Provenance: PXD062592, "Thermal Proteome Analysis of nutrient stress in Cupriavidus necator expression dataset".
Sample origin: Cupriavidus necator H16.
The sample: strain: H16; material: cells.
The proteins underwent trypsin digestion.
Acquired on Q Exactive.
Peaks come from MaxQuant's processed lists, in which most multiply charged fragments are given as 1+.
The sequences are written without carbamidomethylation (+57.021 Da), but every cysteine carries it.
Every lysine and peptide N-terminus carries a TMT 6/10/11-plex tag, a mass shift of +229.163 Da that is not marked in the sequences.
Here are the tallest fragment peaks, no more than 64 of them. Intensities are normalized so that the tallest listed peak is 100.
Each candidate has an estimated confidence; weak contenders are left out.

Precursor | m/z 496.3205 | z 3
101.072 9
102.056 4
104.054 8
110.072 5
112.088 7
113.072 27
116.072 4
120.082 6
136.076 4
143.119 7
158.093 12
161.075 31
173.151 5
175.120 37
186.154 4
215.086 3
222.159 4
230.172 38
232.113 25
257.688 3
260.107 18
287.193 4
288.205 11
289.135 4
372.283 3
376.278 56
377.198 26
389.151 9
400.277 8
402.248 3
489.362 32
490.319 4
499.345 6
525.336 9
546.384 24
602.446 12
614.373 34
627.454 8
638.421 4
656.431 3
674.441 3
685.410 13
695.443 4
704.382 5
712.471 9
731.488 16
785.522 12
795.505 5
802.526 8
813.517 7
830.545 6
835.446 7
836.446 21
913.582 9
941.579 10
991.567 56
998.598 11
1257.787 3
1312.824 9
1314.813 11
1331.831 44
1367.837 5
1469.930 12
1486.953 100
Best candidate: RGVLGTQGIK
Match confidence: 99%
PTMs: only the fixed ones | Calculated monoisotopic mass: 1485.9397 Da | Explained intensity: 39% | Taxon: Cupriavidus necator | Observed mass: 1485.940 Da
Peak assignments: 376.28 [y1], 489.36 [y2], 546.38 [y3], 674.44 [y4], 712.47 [b5], 813.52 [b6], 941.58 [b7], 998.60 [b8], 656.43 [y4-18], 525.34 [b3-17], 638.42 [b4-17], 695.44 [b5-17], 795.51 [b6-18], 785.52 [a6], 913.58 [a7], 490.32 [prec-18^3], 1486.95 [prec], 101.07 [imm Q], 112.09 [imm R-17], 230.17 [whole tag]